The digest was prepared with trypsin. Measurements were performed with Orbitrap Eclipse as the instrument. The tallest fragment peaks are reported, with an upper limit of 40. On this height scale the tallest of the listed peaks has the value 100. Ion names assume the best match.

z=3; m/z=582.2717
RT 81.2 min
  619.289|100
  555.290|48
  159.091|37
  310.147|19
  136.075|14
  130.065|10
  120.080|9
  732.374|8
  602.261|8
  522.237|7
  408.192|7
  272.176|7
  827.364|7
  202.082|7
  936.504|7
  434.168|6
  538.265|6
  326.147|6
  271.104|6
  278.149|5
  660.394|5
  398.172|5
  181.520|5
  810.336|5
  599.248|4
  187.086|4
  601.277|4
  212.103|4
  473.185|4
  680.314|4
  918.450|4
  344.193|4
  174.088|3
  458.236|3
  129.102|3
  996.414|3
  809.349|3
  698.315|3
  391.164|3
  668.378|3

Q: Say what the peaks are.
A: 408.192: y3, 522.237: y4, 619.289: y5, 310.147: y5++, 732.374: y6, 918.450: y7, 202.082: b2, 599.248: b5, 698.315: b6, 827.364: b7, 129.102: y1-H2O, 344.193: y3-CH4SO, 391.164: y3-NH3, 458.236: y4-CH4SO, 555.290: y5-CH4SO, 602.261: y5-NH3, 278.149: y5-CH4SO++, 668.378: y6-CH4SO, 271.104: b3-H2O, 434.168: b4-H2O, 809.349: b7-H2O, 810.336: b7-NH3, 996.414: b8-NH3, 174.088: a2, 212.103: int(PN), 326.147: int(PNN), 398.172: int(SYF), 473.185: int(PNNM[+15.9949]), 120.080: imm. F, 136.075: imm. Y, 159.091: imm. W

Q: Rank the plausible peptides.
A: NSSYFVEWIPNNM[+15.9949]K
Assignment confidence: near certain, 99%

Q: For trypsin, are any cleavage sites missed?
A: No site was missed.

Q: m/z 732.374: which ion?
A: Peak at m/z 732.374, assigned y6: the last 6 residues (IPNNMK), charge 1+.

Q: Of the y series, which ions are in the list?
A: y3, y4, y5, y6 and y7.